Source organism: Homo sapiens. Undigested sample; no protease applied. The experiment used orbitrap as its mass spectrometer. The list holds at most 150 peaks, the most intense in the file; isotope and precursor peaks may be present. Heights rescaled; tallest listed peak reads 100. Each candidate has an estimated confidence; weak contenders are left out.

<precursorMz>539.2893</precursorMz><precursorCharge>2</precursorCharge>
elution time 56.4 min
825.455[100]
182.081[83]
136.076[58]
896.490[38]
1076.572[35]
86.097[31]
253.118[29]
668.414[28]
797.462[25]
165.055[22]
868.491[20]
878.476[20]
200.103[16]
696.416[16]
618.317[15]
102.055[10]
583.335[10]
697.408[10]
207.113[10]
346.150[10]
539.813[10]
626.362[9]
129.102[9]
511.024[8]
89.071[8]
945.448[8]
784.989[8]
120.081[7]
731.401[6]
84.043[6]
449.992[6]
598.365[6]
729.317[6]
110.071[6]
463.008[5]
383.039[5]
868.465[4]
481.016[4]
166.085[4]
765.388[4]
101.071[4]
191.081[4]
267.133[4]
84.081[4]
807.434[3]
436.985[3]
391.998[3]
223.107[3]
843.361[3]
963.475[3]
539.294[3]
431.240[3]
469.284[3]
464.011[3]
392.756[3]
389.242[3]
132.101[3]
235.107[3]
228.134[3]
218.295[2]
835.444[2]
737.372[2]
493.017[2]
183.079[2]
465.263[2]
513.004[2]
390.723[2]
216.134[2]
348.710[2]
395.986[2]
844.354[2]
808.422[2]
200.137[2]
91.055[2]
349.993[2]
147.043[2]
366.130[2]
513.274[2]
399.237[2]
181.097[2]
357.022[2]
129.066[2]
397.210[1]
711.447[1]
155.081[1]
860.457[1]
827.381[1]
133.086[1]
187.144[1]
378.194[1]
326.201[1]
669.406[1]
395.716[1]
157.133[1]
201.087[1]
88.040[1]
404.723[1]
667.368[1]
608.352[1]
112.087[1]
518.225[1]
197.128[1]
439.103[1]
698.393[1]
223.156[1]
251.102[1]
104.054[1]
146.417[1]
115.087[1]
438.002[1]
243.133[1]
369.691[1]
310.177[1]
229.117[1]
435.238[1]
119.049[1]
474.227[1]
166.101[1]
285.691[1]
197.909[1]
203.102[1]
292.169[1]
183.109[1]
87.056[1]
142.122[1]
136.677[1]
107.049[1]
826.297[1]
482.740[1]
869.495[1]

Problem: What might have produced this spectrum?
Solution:
* AQLRNLEAY (confident, 99%)

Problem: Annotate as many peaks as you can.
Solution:
- 84.043: Imm-E-H2O
- 86.097: Imm-L/I
- 87.056: Imm-N
- 101.071: Imm-Q
- 102.055: Imm-E
- 112.087: Imm-R-NH3
- 136.076: Imm-Y
- 182.081: y1
- 183.079: b2-NH3
- 200.103: b2
- 200.137: int. NL-CO
- 201.087: int. EA
- 228.134: int. NL
- 235.107: y2-H2O
- 243.133: int. LE
- 253.118: y2
- 292.169: b5^2+
- 348.710: b6^2+
- 404.723: b7-NH3^2+
- 469.284: b4
- 513.274: int. RNLE
- 583.335: b5
- 668.414: a6
- 696.416: b6
- 765.388: y6
- 797.462: a7
- 808.422: b7-NH3
- 825.455: b7
- 860.457: y7-H2O
- 878.476: y7
- 896.490: b8